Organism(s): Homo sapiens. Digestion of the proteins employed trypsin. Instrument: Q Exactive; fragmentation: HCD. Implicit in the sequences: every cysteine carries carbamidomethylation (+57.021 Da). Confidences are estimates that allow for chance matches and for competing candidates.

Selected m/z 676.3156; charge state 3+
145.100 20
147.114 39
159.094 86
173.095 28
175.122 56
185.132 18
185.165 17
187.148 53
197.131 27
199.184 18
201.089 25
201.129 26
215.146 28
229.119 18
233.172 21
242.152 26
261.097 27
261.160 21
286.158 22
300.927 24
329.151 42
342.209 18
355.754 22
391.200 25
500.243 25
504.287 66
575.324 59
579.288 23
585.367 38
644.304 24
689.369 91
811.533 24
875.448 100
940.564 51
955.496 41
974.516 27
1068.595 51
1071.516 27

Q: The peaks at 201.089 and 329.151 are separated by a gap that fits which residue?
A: Gap of 128.062 observed, consistent with residue mass 128.059 for glutamine (Q).

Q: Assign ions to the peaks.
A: y1 at 175.122, y3 at 391.200, y4 at 504.287, y5 at 575.324, y6 at 689.369, y7 at 875.448, y8 at 974.516, b2 at 201.089, b3 at 329.151, y2-H2O at 286.158, a2 at 173.095, int AI at 185.132, immonium W at 159.094

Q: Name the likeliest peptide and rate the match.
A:
  AEQMFGEMEVWNAISER (confidence 0.99)

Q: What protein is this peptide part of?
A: Pre-mRNA-processing factor 40 homolog A (PRPF40A, O75400), residues 486 to 502.

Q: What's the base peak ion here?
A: You are looking at y7 at m/z 875.448, which corresponds to the last 7 residues (WNAISER), charge 1+.

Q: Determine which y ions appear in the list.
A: y1, y3, y4, y5, y6, y7 and y8.

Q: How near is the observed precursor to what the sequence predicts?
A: The theoretical value, m/z 676.3048, yields a relative error of +16.0 ppm.